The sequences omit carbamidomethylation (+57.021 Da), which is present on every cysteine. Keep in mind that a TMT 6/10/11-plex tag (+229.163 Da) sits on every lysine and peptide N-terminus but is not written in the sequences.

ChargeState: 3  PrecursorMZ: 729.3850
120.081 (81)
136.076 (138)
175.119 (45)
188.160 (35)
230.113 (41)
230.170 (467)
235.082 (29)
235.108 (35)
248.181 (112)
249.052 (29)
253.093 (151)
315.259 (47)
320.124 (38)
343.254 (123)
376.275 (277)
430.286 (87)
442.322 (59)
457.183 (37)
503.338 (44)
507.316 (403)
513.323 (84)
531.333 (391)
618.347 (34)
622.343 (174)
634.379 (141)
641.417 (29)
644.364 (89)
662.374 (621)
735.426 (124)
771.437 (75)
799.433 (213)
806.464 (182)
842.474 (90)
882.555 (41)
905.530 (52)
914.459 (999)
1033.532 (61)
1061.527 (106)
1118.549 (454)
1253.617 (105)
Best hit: ISTMHDFGYVALDMK, 0.99
Modifications: only the fixed ones
Elemental formula: C93[13C]8H158N20[15N]2O27S2
Theoretical neutral mass: 2185.1317 Da
Stretches of unproven order: none
Fragment annotation:
376.275: y1
507.316: y2
622.343: y3
735.426: y4
806.464: y5
905.530: y6
343.254: b1
430.286: b2
531.333: b3
662.374: b4
799.433: b5
914.459: b6
1061.527: b7
1118.549: b8
513.323: b3-18
644.364: b4-18
315.259: a1
503.338: a3
634.379: a4
771.437: a5
1033.532: a7
253.093: internal HD
320.124: internal DFG
457.183: internal STMH
120.081: imm. F
136.076: imm. Y
230.170: tag ion

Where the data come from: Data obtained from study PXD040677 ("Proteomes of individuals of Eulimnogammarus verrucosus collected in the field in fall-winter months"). Experimental condition: organism: Eulimnogammarus verrucosus; material: whole body; setting: lake littoral, field collected. Proteolysis: trypsin. What were the spectra measured on? Q Exactive HF. Fragment m/z values are singly charged equivalents where a charge could be assigned, and as recorded otherwise.